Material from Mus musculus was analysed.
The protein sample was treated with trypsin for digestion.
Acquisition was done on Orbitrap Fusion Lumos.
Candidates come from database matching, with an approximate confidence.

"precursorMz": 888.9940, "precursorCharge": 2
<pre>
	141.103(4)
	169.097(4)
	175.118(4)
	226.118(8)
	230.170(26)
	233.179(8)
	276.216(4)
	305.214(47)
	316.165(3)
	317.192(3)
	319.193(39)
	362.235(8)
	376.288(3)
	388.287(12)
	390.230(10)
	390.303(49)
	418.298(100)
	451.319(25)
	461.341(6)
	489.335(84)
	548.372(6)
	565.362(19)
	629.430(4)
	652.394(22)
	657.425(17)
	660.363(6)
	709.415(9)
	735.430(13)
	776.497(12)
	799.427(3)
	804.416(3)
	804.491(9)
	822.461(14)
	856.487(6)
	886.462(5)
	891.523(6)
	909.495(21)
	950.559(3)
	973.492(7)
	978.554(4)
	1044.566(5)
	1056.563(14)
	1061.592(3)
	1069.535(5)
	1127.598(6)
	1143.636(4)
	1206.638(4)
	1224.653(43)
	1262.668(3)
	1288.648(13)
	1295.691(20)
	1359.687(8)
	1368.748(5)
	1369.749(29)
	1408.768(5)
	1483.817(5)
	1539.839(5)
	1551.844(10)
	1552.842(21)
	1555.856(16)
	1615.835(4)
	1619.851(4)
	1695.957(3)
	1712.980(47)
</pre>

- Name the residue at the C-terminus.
  Lysine, K.

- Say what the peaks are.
  - 451.319: y1
- 565.362: y2
- 652.394: y3
- 799.427: y4
- 886.462: y5
- 973.492: y6
- 1288.648: y9
- 1359.687: y10
- 418.298: b1
- 489.335: b2
- 657.425: b4
- 804.491: b5
- 891.523: b6
- 978.554: b7
- 735.430: y4-64
- 822.461: y5-64
- 909.495: y6-64
- 1056.563: y7-64
- 1127.598: y8-64
- 1224.653: y9-64
- 1295.691: y10-64
- 1061.592: b8-64
- 1262.668: b10-64
- 390.303: a1
- 461.341: a2
- 629.430: a4
- 776.497: a5
- 950.559: a7
- 141.103: AP-28 internal
- 169.097: AP internal
- 316.165: PAF internal
- 305.214: intact tag

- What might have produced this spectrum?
  [TMTpro]-IAPAFSSM[Oxidation]SNK[TMTpro]
Confidence in the match: very high

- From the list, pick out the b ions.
  b1, b2, b4, b5, b6 and b7.